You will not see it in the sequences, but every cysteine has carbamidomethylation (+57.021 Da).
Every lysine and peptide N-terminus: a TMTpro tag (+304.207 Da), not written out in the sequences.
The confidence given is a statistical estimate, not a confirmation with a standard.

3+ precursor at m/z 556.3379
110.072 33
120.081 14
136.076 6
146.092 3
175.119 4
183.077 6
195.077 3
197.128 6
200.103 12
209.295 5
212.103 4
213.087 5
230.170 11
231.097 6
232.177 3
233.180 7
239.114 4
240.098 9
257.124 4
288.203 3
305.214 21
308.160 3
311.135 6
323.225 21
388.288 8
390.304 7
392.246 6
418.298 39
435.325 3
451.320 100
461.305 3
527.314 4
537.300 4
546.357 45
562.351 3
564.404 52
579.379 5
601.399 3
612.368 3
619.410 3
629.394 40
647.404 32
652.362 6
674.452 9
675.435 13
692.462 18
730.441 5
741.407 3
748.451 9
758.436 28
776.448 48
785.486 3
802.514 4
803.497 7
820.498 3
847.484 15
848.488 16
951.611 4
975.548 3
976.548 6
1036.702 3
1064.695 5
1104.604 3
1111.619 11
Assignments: 451.320 is y1+, 564.404 is y2+, 692.462 is y3+, 418.298 is b1+, 546.357 is b2+, 647.404 is b3+, 776.448 is b4+, 847.484 is b5+, 975.548 is b6+, 674.452 is y3-H2O+, 675.435 is y3-NH3+, 802.514 is y4-H2O+, 803.497 is y4-NH3+, 629.394 is b3-H2O+, 758.436 is b4-H2O+, 390.304 is a1+, 619.410 is a3+, 748.451 is a4+, 200.103 is int AQ, 213.087 is int TE-H2O, 231.097 is int TE, 257.124 is int QQ, 305.214 is whole tag, 848.488 is b5+ iso1
Possible identities:
1. LQTEAQQLK (prob. 99%)
Chemical formula: C61[13C]14H129N15[15N]4O22
Theoretical neutral mass: 1665.9911 Da
Precursor error: +0.5 ppm
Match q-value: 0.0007
Protein match: Hsp90 co-chaperone Cdc37 (CDC37, A0A9F2QZ59)
Species: Python bivittatus
Residues the ladder does not order: none

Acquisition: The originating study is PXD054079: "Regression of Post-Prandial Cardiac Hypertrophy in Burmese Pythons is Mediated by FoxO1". The sample is from Python bivittatus. Conditions of this sample: material: heart ventricle tissue; mixed: pooled feeding timepoints (TMT multiplex). Digestion protease: trypsin. Measured on Q Exactive HF-X. Fragments with a clear isotope pattern were recalculated as singly charged ions.